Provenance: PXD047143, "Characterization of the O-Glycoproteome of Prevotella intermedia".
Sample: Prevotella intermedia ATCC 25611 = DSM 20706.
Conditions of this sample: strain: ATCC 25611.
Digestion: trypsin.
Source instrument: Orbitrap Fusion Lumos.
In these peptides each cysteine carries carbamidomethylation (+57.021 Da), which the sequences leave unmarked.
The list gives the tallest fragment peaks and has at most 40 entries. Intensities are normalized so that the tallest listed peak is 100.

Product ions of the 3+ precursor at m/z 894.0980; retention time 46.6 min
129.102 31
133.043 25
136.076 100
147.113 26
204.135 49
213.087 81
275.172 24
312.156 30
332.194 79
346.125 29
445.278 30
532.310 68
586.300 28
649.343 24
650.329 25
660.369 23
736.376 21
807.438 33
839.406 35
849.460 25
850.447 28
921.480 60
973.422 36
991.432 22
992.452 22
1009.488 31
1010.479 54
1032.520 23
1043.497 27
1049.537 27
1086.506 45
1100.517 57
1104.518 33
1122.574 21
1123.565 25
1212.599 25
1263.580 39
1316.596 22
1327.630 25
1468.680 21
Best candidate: LGQHNVSLCITEDYQNFQSLGAGK as its M+1 isotope (confidence 0.80)
Fragment annotation: {"147.113": "y1", "204.135": "y2", "275.172": "y3", "332.194": "y4", "445.278": "y5", "532.310": "y6", "660.369": "y7", "807.438": "y8", "921.480": "y9", "1049.537": "y10", "1212.599": "y11", "1327.630": "y12", "649.343": "b6", "736.376": "b7", "849.460": "b8", "1009.488": "b9", "1122.574": "b10", "129.102": "y1-H2O", "1032.520": "y10-NH3", "346.125": "TED internal", "133.043": "imm C(cam)", "136.076": "imm Y"}